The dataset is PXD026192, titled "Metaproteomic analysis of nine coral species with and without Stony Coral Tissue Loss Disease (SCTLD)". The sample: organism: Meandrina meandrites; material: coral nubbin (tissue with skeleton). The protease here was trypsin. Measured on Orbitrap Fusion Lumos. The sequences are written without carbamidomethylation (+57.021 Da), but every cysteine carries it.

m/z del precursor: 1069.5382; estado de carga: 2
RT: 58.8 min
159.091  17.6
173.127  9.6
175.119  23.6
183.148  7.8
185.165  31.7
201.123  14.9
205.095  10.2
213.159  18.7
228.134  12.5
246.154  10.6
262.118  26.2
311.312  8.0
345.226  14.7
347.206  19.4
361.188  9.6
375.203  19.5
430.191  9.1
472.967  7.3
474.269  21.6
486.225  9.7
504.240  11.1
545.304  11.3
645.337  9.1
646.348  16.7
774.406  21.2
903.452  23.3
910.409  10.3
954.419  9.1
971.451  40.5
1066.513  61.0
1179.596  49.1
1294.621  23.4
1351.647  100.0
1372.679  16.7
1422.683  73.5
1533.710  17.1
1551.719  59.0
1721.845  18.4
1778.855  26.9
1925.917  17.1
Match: VIFGGLEAGDIYEQTAEVAR (prob. 0.99)
PTMs: none | Molecular formula: C95H148N24O32 | Calculated monoisotopic mass: 2137.0691 Da | Explained intensity: 78% | Backbone bonds with an ion: 17 of 19 | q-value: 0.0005
Identified fragments:
159.091  17.6 <?>
173.127  9.6 <?>
175.119  23.6 <y1>
183.148  7.8 <?>
185.165  31.7 <a2>
201.123  14.9 <?>
205.095  10.2 <int. FG>
213.159  18.7 <b2>
228.134  12.5 <int. GGL>
246.154  10.6 <y2>
262.118  26.2 <int. FGG>
311.312  8.0 <?>
345.226  14.7 <y3>
347.206  19.4 <?>
361.188  9.6 <?>
375.203  19.5 <int. IFGG>
430.191  9.1 <int. EQTA>
472.967  7.3 <?>
474.269  21.6 <b5>
486.225  9.7 <?>
504.240  11.1 <?>
545.304  11.3 <y5>
645.337  9.1 <?>
646.348  16.7 <y6>
774.406  21.2 <y7>
903.452  23.3 <y8>
910.409  10.3 <?>
954.419  9.1 <?>
971.451  40.5 <?>
1066.513  61.0 <y9>
1179.596  49.1 <y10>
1294.621  23.4 <y11>
1351.647  100.0 <y12>
1372.679  16.7 <?>
1422.683  73.5 <y13>
1533.710  17.1 <y14-H2O>
1551.719  59.0 <y14>
1721.845  18.4 <y16>
1778.855  26.9 <y17>
1925.917  17.1 <y18>